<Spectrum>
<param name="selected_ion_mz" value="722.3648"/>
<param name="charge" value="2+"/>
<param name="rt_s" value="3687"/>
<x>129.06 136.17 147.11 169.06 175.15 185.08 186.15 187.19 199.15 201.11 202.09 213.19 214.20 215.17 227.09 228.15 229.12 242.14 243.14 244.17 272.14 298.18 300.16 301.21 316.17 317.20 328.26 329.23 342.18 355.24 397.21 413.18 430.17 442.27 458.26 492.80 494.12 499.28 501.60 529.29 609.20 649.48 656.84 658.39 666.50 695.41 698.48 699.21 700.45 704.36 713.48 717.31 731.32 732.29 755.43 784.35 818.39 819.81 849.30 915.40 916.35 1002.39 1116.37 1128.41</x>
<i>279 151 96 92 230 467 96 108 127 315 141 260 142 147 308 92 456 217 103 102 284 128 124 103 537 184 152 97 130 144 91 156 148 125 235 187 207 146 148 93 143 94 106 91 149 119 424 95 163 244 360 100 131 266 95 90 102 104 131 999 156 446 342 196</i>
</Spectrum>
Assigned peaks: 175.15 is y1 +R, 272.14 is y2 +P, 499.28 is y5 +GGL, 717.31 is y6 +W[Dioxidation], 818.39 is y7 +T, 915.40 is y8 +P, 458.26 is y8(2+), 1116.37 is y10 +NS, 229.12 is b2 +ID, 328.26 is b3 +V, 529.29 is b5 +NS, 609.20 is b6-NH3, 201.11 is a2, 300.16 is a3, 442.27 is y4 or b4, 1002.39 is y9 or b9, 713.48 is parent-H2O(2+), 916.35 is y8+i
Interpretation: IDVNSPTW[Dioxidation]GGLPR
Conf.: good, 90%
Chemical formula: C63H98N18O21
Calculated monoisotopic mass: 1442.7154 Da
Error: -0.2 ppm
Explained intensity: 38%
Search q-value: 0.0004

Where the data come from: The proteins had been digested by trypsin. Note that the instrument was Orbitrap Fusion Lumos. Expect fragment mass errors of up to 0.5 m/z.